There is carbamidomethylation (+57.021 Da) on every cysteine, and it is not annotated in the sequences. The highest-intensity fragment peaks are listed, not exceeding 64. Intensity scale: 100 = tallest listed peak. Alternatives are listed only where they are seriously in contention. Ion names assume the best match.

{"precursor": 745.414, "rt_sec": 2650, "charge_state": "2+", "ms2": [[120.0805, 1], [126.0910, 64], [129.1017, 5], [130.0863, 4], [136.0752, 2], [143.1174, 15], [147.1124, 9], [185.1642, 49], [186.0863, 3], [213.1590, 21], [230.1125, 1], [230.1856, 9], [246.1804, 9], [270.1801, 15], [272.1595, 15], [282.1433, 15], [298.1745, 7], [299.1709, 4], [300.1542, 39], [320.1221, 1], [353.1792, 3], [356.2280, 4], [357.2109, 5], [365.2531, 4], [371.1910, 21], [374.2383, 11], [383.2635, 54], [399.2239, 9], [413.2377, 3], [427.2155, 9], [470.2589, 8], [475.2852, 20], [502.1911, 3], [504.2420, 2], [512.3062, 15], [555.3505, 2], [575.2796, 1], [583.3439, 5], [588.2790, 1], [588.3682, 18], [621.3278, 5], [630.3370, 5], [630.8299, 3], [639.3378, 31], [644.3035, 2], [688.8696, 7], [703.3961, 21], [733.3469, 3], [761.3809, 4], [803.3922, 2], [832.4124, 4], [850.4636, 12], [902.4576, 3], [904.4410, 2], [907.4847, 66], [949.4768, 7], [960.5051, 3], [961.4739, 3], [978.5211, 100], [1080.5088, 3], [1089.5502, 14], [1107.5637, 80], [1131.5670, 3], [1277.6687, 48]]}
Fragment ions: 978.5211 is y9 | 1107.5637 is y10 | 907.4847 is y8 | 126.0910 is immonium K(ac)-17 | 383.2635 is b3 | 185.1642 is a2 | 1277.6687 is y11 | 300.1542 is internal K(ac)E | 639.3378 is y11^2 | 213.1590 is b2 | 371.1910 is internal K(ac)EA | 703.3961 is y6 | 475.2852 is y4 | 588.3682 is y5 | 143.1174 is immonium K(ac) | 272.1595 is internal K(ac)E-28 | 270.1801 is internal VK(ac) | 512.3062 is b4 | 282.1433 is internal K(ac)E-18 | 1089.5502 is y10-18 | 850.4636 is y7 | 374.2383 is y3 | 399.2239 is internal VK(ac)E | 147.1124 is y1 | 246.1804 is y2 | 470.2589 is internal VK(ac)EA | 688.8696 is y12^2 | 630.3370 is y11-18^2 | 583.3439 is b5 | 129.1017 is y1-18 | 357.2109 is y3-17 | 356.2280 is y3-18 | 130.0863 is y1-17 | 365.2531 is b3-18 | 353.1792 is internal K(ac)EA-18 | 960.5051 is y9-18 | 902.4576 is b8 | 630.8299 is y11-17^2 | 555.3505 is a5 | 320.1221 is internal GFD | 230.1125 is internal TQ | 120.0805 is immonium F
Peptide matches: {"IVK(ac)EAGFDLTQVK": "99%"}
Mods: acetylation on K3
Molecular formula: C68H112N16O21
Calculated monoisotopic mass: 1488.8188 Da
Bonds covered: 12 of 12
From protein: Thioredoxin domain-containing protein 3 (NME8, Q8N427)
Location: 472-484
Neutral mass: 1488.813 Da
Residues the ladder does not order: none

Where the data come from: Sampled organism(s): Homo sapiens. Digestion protease: trypsin. Dissociation method: HCD.